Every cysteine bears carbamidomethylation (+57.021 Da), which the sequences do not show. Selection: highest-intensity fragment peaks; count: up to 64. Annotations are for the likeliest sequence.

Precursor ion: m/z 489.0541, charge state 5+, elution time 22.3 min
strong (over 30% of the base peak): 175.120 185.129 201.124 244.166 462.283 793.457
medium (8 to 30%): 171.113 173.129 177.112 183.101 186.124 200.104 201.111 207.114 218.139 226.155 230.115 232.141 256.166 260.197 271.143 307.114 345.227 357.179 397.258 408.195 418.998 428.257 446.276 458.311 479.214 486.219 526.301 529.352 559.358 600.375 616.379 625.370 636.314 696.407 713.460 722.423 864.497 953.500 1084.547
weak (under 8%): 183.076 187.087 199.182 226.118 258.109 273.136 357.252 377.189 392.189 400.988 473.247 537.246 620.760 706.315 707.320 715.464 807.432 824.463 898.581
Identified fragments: 244.166 -> y2 +PK, 357.252 -> y3 +L, 600.375 -> y6 +GVS, 713.460 -> y7 +L, 898.581 -> y9 +GK, 230.115 -> b3 +GAT, 486.219 -> b9(2+), 226.155 -> y2-H2O
Ranking:
  GATERDGFHNWNASGKLGVSLPK (90%)
Mods: none
Monoisotopic mass: 2440.2248 Da
Mass error: +3.8 ppm
Explained intensity: 19%
Bond coverage: 7 of 22
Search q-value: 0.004
Source protein: Putative Vitamin B12 transporter BtuB (NITMOv2_1830, A0A0K2GBC1)
Protein positions: 222-244
Taxon: Nitrospira moscoviensis
Observed mass: 2440.234 Da
Residues the ladder does not order: G1-T3, E4-H9, N10-S14, G15-K16, G18-S20, P22-K23

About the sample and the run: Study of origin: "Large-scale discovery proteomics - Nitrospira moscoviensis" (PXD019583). Source organism: Nitrospira moscoviensis. Sample details: strain: M-1; genome: NZ_CP011801.1; material: cells; medium: NOB mineral salts medium with nitrite; setting: membrane bioreactor, steady state; extract: membrane protein fraction (DDM solubilised). Digestion enzyme: trypsin. For these measurements the instrument was Q Exactive.